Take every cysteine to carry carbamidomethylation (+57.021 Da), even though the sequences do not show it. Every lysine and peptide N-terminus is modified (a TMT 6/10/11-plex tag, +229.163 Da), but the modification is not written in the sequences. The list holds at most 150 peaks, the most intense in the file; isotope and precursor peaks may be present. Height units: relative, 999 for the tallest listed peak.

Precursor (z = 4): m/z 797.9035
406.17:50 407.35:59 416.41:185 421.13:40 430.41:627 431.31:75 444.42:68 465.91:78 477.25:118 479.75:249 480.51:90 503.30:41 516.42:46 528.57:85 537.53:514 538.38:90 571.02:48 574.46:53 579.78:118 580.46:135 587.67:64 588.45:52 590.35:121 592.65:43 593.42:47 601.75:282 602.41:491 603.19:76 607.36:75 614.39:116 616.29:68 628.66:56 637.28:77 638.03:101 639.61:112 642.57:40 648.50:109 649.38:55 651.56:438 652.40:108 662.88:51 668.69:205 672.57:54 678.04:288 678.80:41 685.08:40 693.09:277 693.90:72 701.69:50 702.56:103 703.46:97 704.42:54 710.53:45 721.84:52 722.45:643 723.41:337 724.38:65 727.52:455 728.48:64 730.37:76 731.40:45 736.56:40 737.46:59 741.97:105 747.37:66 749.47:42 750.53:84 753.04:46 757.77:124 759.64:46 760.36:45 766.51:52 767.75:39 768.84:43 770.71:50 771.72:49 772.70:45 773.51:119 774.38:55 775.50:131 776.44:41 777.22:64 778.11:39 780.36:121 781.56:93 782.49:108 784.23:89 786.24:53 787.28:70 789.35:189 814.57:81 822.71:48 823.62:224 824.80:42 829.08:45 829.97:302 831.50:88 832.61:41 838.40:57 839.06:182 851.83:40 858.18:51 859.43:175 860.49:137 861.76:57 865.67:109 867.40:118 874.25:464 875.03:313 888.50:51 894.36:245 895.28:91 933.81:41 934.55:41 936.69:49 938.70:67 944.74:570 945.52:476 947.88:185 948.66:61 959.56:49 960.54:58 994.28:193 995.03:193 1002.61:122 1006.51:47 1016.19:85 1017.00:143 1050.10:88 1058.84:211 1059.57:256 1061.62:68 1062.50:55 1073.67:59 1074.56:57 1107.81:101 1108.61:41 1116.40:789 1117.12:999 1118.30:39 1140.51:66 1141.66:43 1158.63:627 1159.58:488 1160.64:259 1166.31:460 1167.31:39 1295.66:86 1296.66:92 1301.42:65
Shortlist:
- TLYDHVDEVTCLAFHPTEQILASGSR, very strong, 99%
Mods: only the fixed ones
Elemental formula: C137[13C]4H219N36[15N]O45S
Theoretical neutral mass: 3187.5811 Da
Precursor mass error: +1.2 ppm
Backbone bonds with an ion: 17 of 25
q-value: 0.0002
Observed mass: 3187.585 Da
Residues whose order the peaks leave open: T1-L2, D4-H5, T10-L12, Q19-I20, S23-R26
Matched peaks: {"406.17": "y(4)", "477.25": "y(5)", "590.35": "y(6)", "831.50": "y(8)", "960.54": "y(9)", "1061.62": "y(10)", "1158.63": "y(11)", "1295.66": "y(12)", "648.50": "y(12)^2", "757.77": "y(14)^2", "944.74": "y(17)^2", "994.28": "y(18)^2", "1058.84": "y(19)^2", "1116.40": "y(20)^2", "444.42": "b(2)", "607.36": "b(3)", "859.43": "b(5)", "430.41": "b(5)^2", "479.75": "b(6)^2", "1073.67": "b(7)", "537.53": "b(7)^2", "601.75": "b(8)^2", "651.56": "b(9)^2", "874.25": "b(13)^2", "1016.19": "b(15)^2", "416.41": "y(8)^2 or a(2)", "832.61": "y(8) M+1", "1062.50": "y(10) M+1", "1159.58": "y(11) M+1"}

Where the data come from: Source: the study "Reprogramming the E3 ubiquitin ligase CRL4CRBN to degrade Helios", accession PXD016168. The specimen is from Homo sapiens. Conditions of this sample: run type: fraction series; strain: Jurkat; material: cells; health: T-cell acute lymphoblastic leukemia cell line; time: 4 hours; tmt channels: vehicle (DMSO) x3, ALV1 1 µM, ALV2 1 µM; fraction: 1. The digest was prepared with trypsin. MS instrument: Orbitrap Fusion Lumos | fragmentation: CID. Fragment masses are of low resolution, good to about 0.5 m/z.